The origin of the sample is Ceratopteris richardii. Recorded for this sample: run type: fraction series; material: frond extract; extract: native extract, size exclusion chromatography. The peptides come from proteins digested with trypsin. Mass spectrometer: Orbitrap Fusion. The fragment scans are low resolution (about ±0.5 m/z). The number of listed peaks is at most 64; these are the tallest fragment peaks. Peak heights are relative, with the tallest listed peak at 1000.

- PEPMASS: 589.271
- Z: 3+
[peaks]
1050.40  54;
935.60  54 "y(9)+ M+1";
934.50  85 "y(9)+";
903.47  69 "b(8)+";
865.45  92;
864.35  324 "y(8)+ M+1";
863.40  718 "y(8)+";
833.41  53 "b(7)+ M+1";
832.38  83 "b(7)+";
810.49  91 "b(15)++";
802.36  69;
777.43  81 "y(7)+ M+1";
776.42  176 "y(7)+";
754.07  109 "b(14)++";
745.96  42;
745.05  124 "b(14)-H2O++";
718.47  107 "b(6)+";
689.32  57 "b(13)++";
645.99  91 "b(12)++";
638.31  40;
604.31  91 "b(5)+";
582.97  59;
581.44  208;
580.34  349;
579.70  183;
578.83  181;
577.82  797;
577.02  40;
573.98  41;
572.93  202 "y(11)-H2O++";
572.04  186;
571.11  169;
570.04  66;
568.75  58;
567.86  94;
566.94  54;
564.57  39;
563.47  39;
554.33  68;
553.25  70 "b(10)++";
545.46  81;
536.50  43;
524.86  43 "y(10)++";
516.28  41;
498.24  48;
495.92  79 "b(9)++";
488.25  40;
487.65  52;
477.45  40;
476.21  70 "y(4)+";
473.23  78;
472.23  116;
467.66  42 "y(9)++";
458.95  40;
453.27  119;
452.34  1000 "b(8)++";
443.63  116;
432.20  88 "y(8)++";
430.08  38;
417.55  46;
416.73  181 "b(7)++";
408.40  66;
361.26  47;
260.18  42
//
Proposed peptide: RMNAMNNASDNASELK 99%
Formula: C68H116N24O27S2
Theoretical neutral mass: 1764.7883 Da
Matched intensity: 51%
Protein: F-ATPase gamma subunit (KP509_22G059100, A0A8T2S5K9)
Location: 338-353
Taxon: Ceratopteris richardii
Precursor neutral mass: 1764.791 Da
Specificity: one end was not made by the enzyme
Stretches of unproven order: R1-M5, N11-A12